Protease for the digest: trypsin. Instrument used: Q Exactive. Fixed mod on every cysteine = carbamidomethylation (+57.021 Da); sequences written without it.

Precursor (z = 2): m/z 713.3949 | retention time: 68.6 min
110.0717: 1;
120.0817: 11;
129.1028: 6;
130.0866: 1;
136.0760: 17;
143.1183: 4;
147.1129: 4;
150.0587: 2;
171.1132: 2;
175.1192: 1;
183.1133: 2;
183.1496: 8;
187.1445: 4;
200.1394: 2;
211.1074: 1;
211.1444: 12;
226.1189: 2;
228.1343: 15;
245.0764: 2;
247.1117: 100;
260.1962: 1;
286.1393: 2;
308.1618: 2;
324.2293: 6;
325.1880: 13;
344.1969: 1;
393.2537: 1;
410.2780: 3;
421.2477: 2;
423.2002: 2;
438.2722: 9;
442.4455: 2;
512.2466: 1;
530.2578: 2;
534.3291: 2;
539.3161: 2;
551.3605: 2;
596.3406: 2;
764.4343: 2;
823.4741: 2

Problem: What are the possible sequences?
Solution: INPLIGSAGVSAVPM - 0.99

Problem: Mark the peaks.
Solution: 150.0587 = y_1; 247.1117 = y_2; 228.1343 = b_2; 325.1880 = b_3; 438.2722 = b_4; 551.3605 = b_5; 823.4741 = b_9; 211.1074 = b_2-NH3; 308.1618 = b_3-NH3; 421.2477 = b_4-NH3; 534.3291 = b_5-NH3; 200.1394 = a_2; 410.2780 = a_4; 143.1183 = int. IG-CO; 171.1132 = int. IG; 183.1496 = int. PL-CO; 211.1444 = int. PL; 324.2293 = int. PLI; 539.3161 = int. PLIGSA

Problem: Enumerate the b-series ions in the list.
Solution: b2, b3, b4, b5 and b9.

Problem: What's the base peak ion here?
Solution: m/z 247.1117 represents y_2, namely the last 2 residues (PM), charge 1+.